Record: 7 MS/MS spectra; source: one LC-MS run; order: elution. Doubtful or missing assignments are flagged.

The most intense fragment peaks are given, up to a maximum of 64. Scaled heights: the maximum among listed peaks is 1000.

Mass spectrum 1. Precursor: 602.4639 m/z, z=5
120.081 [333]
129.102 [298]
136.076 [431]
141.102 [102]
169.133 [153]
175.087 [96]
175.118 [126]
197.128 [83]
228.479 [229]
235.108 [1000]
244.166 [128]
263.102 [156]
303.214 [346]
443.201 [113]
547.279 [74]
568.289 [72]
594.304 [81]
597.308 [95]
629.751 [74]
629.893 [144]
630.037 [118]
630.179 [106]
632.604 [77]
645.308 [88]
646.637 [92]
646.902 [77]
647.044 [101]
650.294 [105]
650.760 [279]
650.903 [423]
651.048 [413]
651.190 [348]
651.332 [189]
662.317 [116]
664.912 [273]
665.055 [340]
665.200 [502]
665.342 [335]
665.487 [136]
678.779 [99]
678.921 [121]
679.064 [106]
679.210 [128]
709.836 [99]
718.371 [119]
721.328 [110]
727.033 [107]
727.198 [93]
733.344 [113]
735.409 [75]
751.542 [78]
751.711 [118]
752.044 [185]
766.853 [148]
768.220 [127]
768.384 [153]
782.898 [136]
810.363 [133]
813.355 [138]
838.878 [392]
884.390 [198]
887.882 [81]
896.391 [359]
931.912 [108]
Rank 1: DFYAAHPSADAAN[+0.9840]GSNEDRGEVADEDKR
P(correct): 0.90
Other contenders: n/a
Protein match: Polycomb complex protein BMI-1 (BMI1, P35226)
Order not fixed by the main ion series: D1-F2, Y3-A11, D18-V22, E25-D26
Peak labels:
120.081 [333] = F immonium
129.102 [298] = ?
136.076 [431] = Y immonium
141.102 [102] = ?
169.133 [153] = ?
175.087 [96] = ?
175.118 [126] = y1
197.128 [83] = ?
228.479 [229] = ?
235.108 [1000] = a2
244.166 [128] = ?
263.102 [156] = b2
303.214 [346] = y2
443.201 [113] = internal YAAH
547.279 [74] = y4
568.289 [72] = ?
594.304 [81] = ?
597.308 [95] = ?
629.751 [74] = ?
629.893 [144] = ?
630.037 [118] = ?
630.179 [106] = ?
632.604 [77] = ?
645.308 [88] = y11(2+)
646.637 [92] = ?
646.902 [77] = ?
647.044 [101] = ?
650.294 [105] = ?
650.760 [279] = ?
650.903 [423] = ?
651.048 [413] = ?
651.190 [348] = ?
651.332 [189] = ?
662.317 [116] = y5
664.912 [273] = ?
665.055 [340] = ?
665.200 [502] = ?
665.342 [335] = ?
665.487 [136] = ?
678.779 [99] = ?
678.921 [121] = ?
679.064 [106] = ?
679.210 [128] = ?
709.836 [99] = y12(2+)
718.371 [119] = ?
721.328 [110] = ?
727.033 [107] = ?
727.198 [93] = ?
733.344 [113] = y6
735.409 [75] = ?
751.542 [78] = ?
751.711 [118] = ?
752.044 [185] = ?
766.853 [148] = y13(2+)
768.220 [127] = ?
768.384 [153] = ?
782.898 [136] = ?
810.363 [133] = y14(2+)
813.355 [138] = ?
838.878 [392] = y15(2+)
884.390 [198] = ?
887.882 [81] = y16-17(2+)
896.391 [359] = y16(2+)
931.912 [108] = y17(2+)

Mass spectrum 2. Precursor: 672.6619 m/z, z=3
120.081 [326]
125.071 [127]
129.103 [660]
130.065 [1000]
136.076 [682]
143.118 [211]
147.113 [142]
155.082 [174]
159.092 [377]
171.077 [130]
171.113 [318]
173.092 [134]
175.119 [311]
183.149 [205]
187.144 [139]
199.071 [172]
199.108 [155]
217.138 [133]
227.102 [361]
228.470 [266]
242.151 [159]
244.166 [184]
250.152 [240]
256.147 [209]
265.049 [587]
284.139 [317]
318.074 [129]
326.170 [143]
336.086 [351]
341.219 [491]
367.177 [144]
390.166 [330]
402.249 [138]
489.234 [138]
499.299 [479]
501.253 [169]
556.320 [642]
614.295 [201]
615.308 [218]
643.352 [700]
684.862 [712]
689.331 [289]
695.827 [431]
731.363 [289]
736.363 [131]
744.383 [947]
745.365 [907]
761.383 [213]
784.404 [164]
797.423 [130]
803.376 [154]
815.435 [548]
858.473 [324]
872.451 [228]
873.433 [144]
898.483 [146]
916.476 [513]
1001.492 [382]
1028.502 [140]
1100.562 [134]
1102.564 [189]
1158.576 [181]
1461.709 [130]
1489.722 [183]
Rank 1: C[+31.9898]EALAGAPLDNAPKEYPPK
P(correct): 0.90
Other contenders: n/a
Protein match: Large ribosomal subunit protein bL12m (MRPL12, P52815)
Order not fixed by the main ion series: C1-E2, A5-A7, P8-L9, D10-A12, P13-Y16
Peak labels:
120.081 [326] = ?
125.071 [127] = ?
129.103 [660] = y1-18
130.065 [1000] = ?
136.076 [682] = Y immonium
143.118 [211] = ?
147.113 [142] = y1
155.082 [174] = ?
159.092 [377] = ?
171.077 [130] = ?
171.113 [318] = y3(2+)
173.092 [134] = ?
175.119 [311] = ?
183.149 [205] = ?
187.144 [139] = ?
199.071 [172] = ?
199.108 [155] = ?
217.138 [133] = ?
227.102 [361] = ?
228.470 [266] = ?
242.151 [159] = internal LAG
244.166 [184] = y2
250.152 [240] = ?
256.147 [209] = ?
265.049 [587] = b2
284.139 [317] = ?
318.074 [129] = b3-18
326.170 [143] = internal PLD
336.086 [351] = b3
341.219 [491] = y3
367.177 [144] = ?
390.166 [330] = internal EYP
402.249 [138] = ?
489.234 [138] = ?
499.299 [479] = ?
501.253 [169] = ?
556.320 [642] = ?
614.295 [201] = ?
615.308 [218] = ?
643.352 [700] = ?
684.862 [712] = y12(2+)
689.331 [289] = ?
695.827 [431] = ?
731.363 [289] = ?
736.363 [131] = ?
744.383 [947] = ?
745.365 [907] = ?
761.383 [213] = ?
784.404 [164] = y15(2+)
797.423 [130] = ?
803.376 [154] = ?
815.435 [548] = ?
858.473 [324] = y7
872.451 [228] = ?
873.433 [144] = ?
898.483 [146] = ?
916.476 [513] = ?
1001.492 [382] = ?
1028.502 [140] = ?
1100.562 [134] = ?
1102.564 [189] = ?
1158.576 [181] = y10
1461.709 [130] = ?
1489.722 [183] = ?

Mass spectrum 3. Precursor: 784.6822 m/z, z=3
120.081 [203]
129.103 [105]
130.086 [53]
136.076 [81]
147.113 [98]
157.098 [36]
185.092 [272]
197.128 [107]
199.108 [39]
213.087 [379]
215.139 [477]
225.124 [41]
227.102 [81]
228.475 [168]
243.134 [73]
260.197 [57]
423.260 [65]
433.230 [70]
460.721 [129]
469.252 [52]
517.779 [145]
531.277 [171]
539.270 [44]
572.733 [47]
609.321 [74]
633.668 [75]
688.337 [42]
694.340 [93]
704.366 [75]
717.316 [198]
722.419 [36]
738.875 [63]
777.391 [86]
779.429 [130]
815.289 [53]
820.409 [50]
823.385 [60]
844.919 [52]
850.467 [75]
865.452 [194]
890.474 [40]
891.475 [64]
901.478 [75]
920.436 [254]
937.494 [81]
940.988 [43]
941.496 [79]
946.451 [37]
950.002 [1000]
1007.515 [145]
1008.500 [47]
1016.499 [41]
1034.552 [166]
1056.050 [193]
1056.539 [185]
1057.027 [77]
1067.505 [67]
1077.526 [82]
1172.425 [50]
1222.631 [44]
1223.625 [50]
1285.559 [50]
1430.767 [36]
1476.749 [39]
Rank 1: S[+79.9663]SSERSTPPYLFPEYPEASK
P(correct): 0.30
Other contenders: SSSERST[+79.9663]PPYLFPEYPEASK 0.30; SSSERS[+79.9663]TPPYLFPEYPEASK 0.10; SS[+79.9663]SERSTPPYLFPEYPEASK 0.10
Peak labels under the best match:
120.081 [203] = F immonium
129.103 [105] = y1-18
130.086 [53] = y1-17
136.076 [81] = Y immonium
147.113 [98] = y1
157.098 [36] = ?
185.092 [272] = ?
197.128 [107] = ?
199.108 [39] = ?
213.087 [379] = ?
215.139 [477] = ?
225.124 [41] = ?
227.102 [81] = ?
228.475 [168] = ?
243.134 [73] = ?
260.197 [57] = ?
423.260 [65] = ?
433.230 [70] = ?
460.721 [129] = y8(2+)
469.252 [52] = ?
517.779 [145] = ?
531.277 [171] = y5
539.270 [44] = ?
572.733 [47] = ?
609.321 [74] = ?
633.668 [75] = ?
688.337 [42] = ?
694.340 [93] = y6
704.366 [75] = ?
717.316 [198] = b7-98
722.419 [36] = ?
738.875 [63] = ?
777.391 [86] = ?
779.429 [130] = ?
815.289 [53] = b7
820.409 [50] = ?
823.385 [60] = y7
844.919 [52] = ?
850.467 [75] = ?
865.452 [194] = ?
890.474 [40] = ?
891.475 [64] = ?
901.478 [75] = ?
920.436 [254] = y8
937.494 [81] = ?
940.988 [43] = ?
941.496 [79] = ?
946.451 [37] = ?
950.002 [1000] = ?
1007.515 [145] = ?
1008.500 [47] = ?
1016.499 [41] = ?
1034.552 [166] = ?
1056.050 [193] = ?
1056.539 [185] = ?
1057.027 [77] = ?
1067.505 [67] = y9
1077.526 [82] = ?
1172.425 [50] = ?
1222.631 [44] = ?
1223.625 [50] = ?
1285.559 [50] = b11
1430.767 [36] = ?
1476.749 [39] = ?

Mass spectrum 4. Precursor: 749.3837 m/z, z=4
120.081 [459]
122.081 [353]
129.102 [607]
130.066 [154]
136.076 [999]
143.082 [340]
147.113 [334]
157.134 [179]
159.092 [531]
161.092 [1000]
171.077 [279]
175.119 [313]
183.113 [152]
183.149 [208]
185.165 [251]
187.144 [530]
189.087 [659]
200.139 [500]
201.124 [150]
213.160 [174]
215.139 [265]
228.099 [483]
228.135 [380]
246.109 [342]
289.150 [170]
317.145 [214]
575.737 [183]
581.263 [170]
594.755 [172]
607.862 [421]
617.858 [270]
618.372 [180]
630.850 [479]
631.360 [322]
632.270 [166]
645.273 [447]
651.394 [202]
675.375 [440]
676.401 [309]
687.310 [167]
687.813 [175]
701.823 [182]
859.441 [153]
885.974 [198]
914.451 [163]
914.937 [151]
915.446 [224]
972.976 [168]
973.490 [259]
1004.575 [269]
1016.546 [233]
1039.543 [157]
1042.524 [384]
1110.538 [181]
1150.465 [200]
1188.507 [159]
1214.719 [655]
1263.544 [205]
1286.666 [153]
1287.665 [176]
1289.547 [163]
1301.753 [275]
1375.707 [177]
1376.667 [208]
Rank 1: TSGAPSSWHSSSMYLLSPLNTLSISNKK isolated at M+1
P(correct): 0.90
Other contenders: n/a
Protein match: Serine/threonine-protein kinase haspin (HASPIN, Q8TF76)
Order not fixed by the main ion series: T1-S2, P5-L16, P18-L19, N20-L22, S23-K27
Peak labels:
120.081 [459] = ?
122.081 [353] = ?
129.102 [607] = y1-18
130.066 [154] = ?
136.076 [999] = Y immonium
143.082 [340] = ?
147.113 [334] = y1
157.134 [179] = ?
159.092 [531] = W immonium
161.092 [1000] = a2
171.077 [279] = b2-18
175.119 [313] = ?
183.113 [152] = ?
183.149 [208] = ?
185.165 [251] = ?
187.144 [530] = ?
189.087 [659] = b2
200.139 [500] = ?
201.124 [150] = ?
213.160 [174] = ?
215.139 [265] = ?
228.099 [483] = b3-18
228.135 [380] = ?
246.109 [342] = b3
289.150 [170] = a4
317.145 [214] = b4
575.737 [183] = ?
581.263 [170] = ?
594.755 [172] = ?
607.862 [421] = y11(2+)
617.858 [270] = ?
618.372 [180] = ?
630.850 [479] = ?
631.360 [322] = ?
632.270 [166] = ?
645.273 [447] = ?
651.394 [202] = ?
675.375 [440] = ?
676.401 [309] = y6
687.310 [167] = ?
687.813 [175] = ?
701.823 [182] = ?
859.441 [153] = ?
885.974 [198] = ?
914.451 [163] = ?
914.937 [151] = ?
915.446 [224] = ?
972.976 [168] = ?
973.490 [259] = ?
1004.575 [269] = y9
1016.546 [233] = ?
1039.543 [157] = ?
1042.524 [384] = ?
1110.538 [181] = ?
1150.465 [200] = ?
1188.507 [159] = ?
1214.719 [655] = y11
1263.544 [205] = ?
1286.666 [153] = ?
1287.665 [176] = ?
1289.547 [163] = ?
1301.753 [275] = y12
1375.707 [177] = ?
1376.667 [208] = ?

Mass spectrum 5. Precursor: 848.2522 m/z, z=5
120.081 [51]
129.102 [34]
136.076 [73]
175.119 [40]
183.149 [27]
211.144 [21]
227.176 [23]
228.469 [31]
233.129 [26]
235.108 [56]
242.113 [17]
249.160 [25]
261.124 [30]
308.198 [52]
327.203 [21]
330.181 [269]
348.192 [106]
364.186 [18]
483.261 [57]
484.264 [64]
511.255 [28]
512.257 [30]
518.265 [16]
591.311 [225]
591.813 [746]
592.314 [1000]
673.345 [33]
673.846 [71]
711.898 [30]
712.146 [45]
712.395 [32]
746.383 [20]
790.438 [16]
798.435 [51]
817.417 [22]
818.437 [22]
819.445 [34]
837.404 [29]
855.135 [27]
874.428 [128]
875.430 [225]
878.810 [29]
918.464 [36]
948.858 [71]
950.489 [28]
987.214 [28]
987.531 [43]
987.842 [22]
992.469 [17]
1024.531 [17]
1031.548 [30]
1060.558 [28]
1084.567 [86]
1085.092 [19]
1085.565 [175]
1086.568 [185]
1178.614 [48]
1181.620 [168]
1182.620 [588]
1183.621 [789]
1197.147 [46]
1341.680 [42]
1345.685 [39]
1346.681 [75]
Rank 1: QWHSQGLLQAQDPLAGLPKPERGPQSLDKPMNMLSVLR isolated at M+1
P(correct): 0.90
Other contenders: n/a
Protein match: Zinc finger protein 536 (ZNF536, O15090)
Order not fixed by the main ion series: Q1-L7, Q9-Q11, P13-L14, G16-L17, P18-K19, P20-K29, P30-L37
Peak labels:
120.081 [51] = ?
129.102 [34] = ?
136.076 [73] = ?
175.119 [40] = y1
183.149 [27] = ?
211.144 [21] = ?
227.176 [23] = ?
228.469 [31] = ?
233.129 [26] = ?
235.108 [56] = ?
242.113 [17] = ?
249.160 [25] = ?
261.124 [30] = ?
308.198 [52] = ?
327.203 [21] = ?
330.181 [269] = ?
348.192 [106] = ?
364.186 [18] = ?
483.261 [57] = ?
484.264 [64] = ?
511.255 [28] = ?
512.257 [30] = ?
518.265 [16] = ?
591.311 [225] = ?
591.813 [746] = ?
592.314 [1000] = ?
673.345 [33] = ?
673.846 [71] = ?
711.898 [30] = ?
712.146 [45] = ?
712.395 [32] = ?
746.383 [20] = ?
790.438 [16] = ?
798.435 [51] = y21(3+)
817.417 [22] = ?
818.437 [22] = ?
819.445 [34] = ?
837.404 [29] = b7
855.135 [27] = y23(3+)
874.428 [128] = ?
875.430 [225] = ?
878.810 [29] = y24(3+)
918.464 [36] = ?
948.858 [71] = y26(3+)
950.489 [28] = b8
987.214 [28] = y27(3+)
987.531 [43] = ?
987.842 [22] = ?
992.469 [17] = ?
1024.531 [17] = ?
1031.548 [30] = ?
1060.558 [28] = y9
1084.567 [86] = y19(2+)
1085.092 [19] = ?
1085.565 [175] = ?
1086.568 [185] = ?
1178.614 [48] = ?
1181.620 [168] = ?
1182.620 [588] = ?
1183.621 [789] = ?
1197.147 [46] = y21(2+)
1341.680 [42] = ?
1345.685 [39] = ?
1346.681 [75] = ?

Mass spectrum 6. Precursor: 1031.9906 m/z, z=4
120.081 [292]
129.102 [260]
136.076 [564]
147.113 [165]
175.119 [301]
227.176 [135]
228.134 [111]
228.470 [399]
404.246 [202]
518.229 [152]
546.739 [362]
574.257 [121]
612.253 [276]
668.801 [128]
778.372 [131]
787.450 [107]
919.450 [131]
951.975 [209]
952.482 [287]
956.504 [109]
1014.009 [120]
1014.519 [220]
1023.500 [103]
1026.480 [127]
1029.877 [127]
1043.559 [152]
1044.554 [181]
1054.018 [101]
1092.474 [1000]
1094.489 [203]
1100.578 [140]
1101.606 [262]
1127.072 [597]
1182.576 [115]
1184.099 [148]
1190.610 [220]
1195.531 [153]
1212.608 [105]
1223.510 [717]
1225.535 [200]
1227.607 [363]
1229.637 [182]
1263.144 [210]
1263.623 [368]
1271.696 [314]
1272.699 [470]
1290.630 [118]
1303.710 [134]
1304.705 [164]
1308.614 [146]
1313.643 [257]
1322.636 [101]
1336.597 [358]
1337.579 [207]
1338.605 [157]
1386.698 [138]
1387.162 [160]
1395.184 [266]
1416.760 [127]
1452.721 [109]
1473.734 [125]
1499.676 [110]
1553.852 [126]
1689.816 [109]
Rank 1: RFGAVS[-18.0106]CNVCGM[+15.9949]LYTASNPEDETQHLLFHNQFISAVK
P(correct): 0.35
Other contenders: n/a
Peak labels:
120.081 [292] = F immonium
129.102 [260] = y1-18
136.076 [564] = Y immonium
147.113 [165] = y1
175.119 [301] = ?
227.176 [135] = ?
228.134 [111] = internal GAV
228.470 [399] = ?
404.246 [202] = y4
518.229 [152] = ?
546.739 [362] = ?
574.257 [121] = ?
612.253 [276] = b12(2+)
668.801 [128] = b13(2+)
778.372 [131] = ?
787.450 [107] = ?
919.450 [131] = ?
951.975 [209] = ?
952.482 [287] = ?
956.504 [109] = y16(2+)
1014.009 [120] = y17(2+)
1014.519 [220] = y17(2+)+i
1023.500 [103] = ?
1026.480 [127] = ?
1029.877 [127] = ?
1043.559 [152] = y9
1044.554 [181] = y9+i
1054.018 [101] = ?
1092.474 [1000] = ?
1094.489 [203] = ?
1100.578 [140] = ?
1101.606 [262] = ?
1127.072 [597] = y19(2+)
1182.576 [115] = ?
1184.099 [148] = y20(2+)
1190.610 [220] = y10
1195.531 [153] = ?
1212.608 [105] = ?
1223.510 [717] = b12
1225.535 [200] = ?
1227.607 [363] = y21(2+)
1229.637 [182] = ?
1263.144 [210] = y22(2+)
1263.623 [368] = ?
1271.696 [314] = ?
1272.699 [470] = ?
1290.630 [118] = ?
1303.710 [134] = y11
1304.705 [164] = y11+i
1308.614 [146] = ?
1313.643 [257] = y23(2+)
1322.636 [101] = ?
1336.597 [358] = b13
1337.579 [207] = ?
1338.605 [157] = ?
1386.698 [138] = ?
1387.162 [160] = ?
1395.184 [266] = y24(2+)
1416.760 [127] = ?
1452.721 [109] = ?
1473.734 [125] = ?
1499.676 [110] = b14
1553.852 [126] = y13
1689.816 [109] = ?

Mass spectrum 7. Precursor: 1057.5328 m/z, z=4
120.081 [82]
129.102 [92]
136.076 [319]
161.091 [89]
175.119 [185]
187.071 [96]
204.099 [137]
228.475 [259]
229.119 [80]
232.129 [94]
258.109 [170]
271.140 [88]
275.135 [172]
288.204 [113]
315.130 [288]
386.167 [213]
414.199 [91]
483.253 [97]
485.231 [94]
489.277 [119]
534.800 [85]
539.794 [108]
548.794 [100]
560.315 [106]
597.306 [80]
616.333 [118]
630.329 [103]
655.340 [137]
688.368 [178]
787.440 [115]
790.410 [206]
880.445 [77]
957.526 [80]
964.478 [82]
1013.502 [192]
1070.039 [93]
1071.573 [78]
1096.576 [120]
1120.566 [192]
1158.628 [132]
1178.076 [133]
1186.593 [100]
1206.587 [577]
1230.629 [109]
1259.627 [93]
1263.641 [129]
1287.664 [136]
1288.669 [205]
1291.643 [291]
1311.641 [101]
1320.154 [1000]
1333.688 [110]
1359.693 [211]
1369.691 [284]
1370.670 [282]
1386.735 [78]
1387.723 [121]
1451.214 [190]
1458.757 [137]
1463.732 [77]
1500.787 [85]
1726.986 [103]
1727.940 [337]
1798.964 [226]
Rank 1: LDPPEDKTITTLYVGGLGDTITETDLRNHFYQFGEIR isolated at M+2
P(correct): 0.90
Other contenders: n/a
Protein match: Pre-mRNA-splicing factor RBM22 (RBM22, Q9NW64)
Order not fixed by the main ion series: L1-D2, P3-L12, G16-L17, T22-D25, L26-E35
Peak labels:
120.081 [82] = F immonium
129.102 [92] = ?
136.076 [319] = Y immonium
161.091 [89] = ?
175.119 [185] = y1
187.071 [96] = internal GE
204.099 [137] = ?
228.475 [259] = ?
229.119 [80] = b2
232.129 [94] = ?
258.109 [170] = ?
271.140 [88] = ?
275.135 [172] = ?
288.204 [113] = y2
315.130 [288] = ?
386.167 [213] = ?
414.199 [91] = ?
483.253 [97] = ?
485.231 [94] = ?
489.277 [119] = ?
534.800 [85] = ?
539.794 [108] = ?
548.794 [100] = ?
560.315 [106] = ?
597.306 [80] = b11-18(2+)
616.333 [118] = ?
630.329 [103] = ?
655.340 [137] = ?
688.368 [178] = ?
787.440 [115] = ?
790.410 [206] = y12(2+)
880.445 [77] = y23(3+)
957.526 [80] = ?
964.478 [82] = ?
1013.502 [192] = y16(2+)
1070.039 [93] = y17(2+)
1071.573 [78] = ?
1096.576 [120] = ?
1120.566 [192] = y18(2+)
1158.628 [132] = ?
1178.076 [133] = y19(2+)
1186.593 [100] = ?
1206.587 [577] = y20(2+)
1230.629 [109] = ?
1259.627 [93] = ?
1263.641 [129] = ?
1287.664 [136] = ?
1288.669 [205] = ?
1291.643 [291] = y22(2+)
1311.641 [101] = y23-17(2+)
1320.154 [1000] = y23(2+)
1333.688 [110] = ?
1359.693 [211] = ?
1369.691 [284] = y24(2+)
1370.670 [282] = ?
1386.735 [78] = ?
1387.723 [121] = ?
1451.214 [190] = y25(2+)
1458.757 [137] = ?
1463.732 [77] = ?
1500.787 [85] = ?
1726.986 [103] = ?
1727.940 [337] = ?
1798.964 [226] = ?

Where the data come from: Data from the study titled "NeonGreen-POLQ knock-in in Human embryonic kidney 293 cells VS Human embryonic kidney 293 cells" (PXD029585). The sample was obtained from Homo sapiens. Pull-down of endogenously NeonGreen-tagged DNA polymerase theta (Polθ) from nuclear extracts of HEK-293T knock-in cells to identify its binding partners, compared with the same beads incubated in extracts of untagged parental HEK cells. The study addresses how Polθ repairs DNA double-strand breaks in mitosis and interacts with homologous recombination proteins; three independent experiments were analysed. Experimental condition: strain: HEK-293T; material: nuclear extract; extract: mNeonGreen-Trap immunoprecipitation. The digest was prepared with trypsin. Which instrument and fragmentation? Orbitrap Exploris 480 and HCD.